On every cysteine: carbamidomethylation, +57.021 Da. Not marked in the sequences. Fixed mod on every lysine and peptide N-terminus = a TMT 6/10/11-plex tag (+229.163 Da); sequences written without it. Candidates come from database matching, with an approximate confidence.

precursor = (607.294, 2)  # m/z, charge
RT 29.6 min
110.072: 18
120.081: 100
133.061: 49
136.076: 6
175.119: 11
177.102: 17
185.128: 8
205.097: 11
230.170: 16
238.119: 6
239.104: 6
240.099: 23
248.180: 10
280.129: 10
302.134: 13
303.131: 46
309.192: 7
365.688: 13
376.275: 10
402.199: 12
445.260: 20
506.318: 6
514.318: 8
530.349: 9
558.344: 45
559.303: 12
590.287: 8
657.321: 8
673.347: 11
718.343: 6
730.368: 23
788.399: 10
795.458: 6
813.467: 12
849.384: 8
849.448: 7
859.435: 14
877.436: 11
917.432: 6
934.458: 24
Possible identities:
#1 GNSANGFGFN 0.99
PTMs: only the fixed ones | Elemental formula: C50[13C]4H77N14[15N]O17 | Calculated monoisotopic mass: 1212.5726 Da | Intensity explained: 45% | Protein's organism: Oceanidesulfovibrio marinus | Termini: one end was not made by the enzyme
Fragment assignments:
110.072: 18 ?
120.081: 100 imm F
133.061: 49 y1
136.076: 6 ?
175.119: 11 ?
177.102: 17 internal GF-CO
185.128: 8 ?
205.097: 11 internal GF
230.170: 16 cleaved tag
238.119: 6 ?
239.104: 6 ?
240.099: 23 ?
248.180: 10 ?
280.129: 10 y2
302.134: 13 ?
303.131: 46 ?
309.192: 7 ?
365.688: 13 ?
376.275: 10 ?
402.199: 12 ?
445.260: 20 ?
506.318: 6 ?
514.318: 8 ?
530.349: 9 ?
558.344: 45 ?
559.303: 12 b4
590.287: 8 ?
657.321: 8 ?
673.347: 11 b5
718.343: 6 ?
730.368: 23 b6
788.399: 10 ?
795.458: 6 ?
813.467: 12 ?
849.384: 8 ?
849.448: 7 ?
859.435: 14 ?
877.436: 11 b7
917.432: 6 b8-NH3
934.458: 24 b8

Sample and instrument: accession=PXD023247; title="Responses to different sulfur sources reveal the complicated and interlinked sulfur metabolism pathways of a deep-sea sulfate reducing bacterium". The sample was taken from Oceanidesulfovibrio marinus. Sample conditions: run type: fraction series; strain: CS1; material: cells. Digestion was done with trypsin. The fragmentation method was HCD, and the measurements were made on Q Exactive Plus.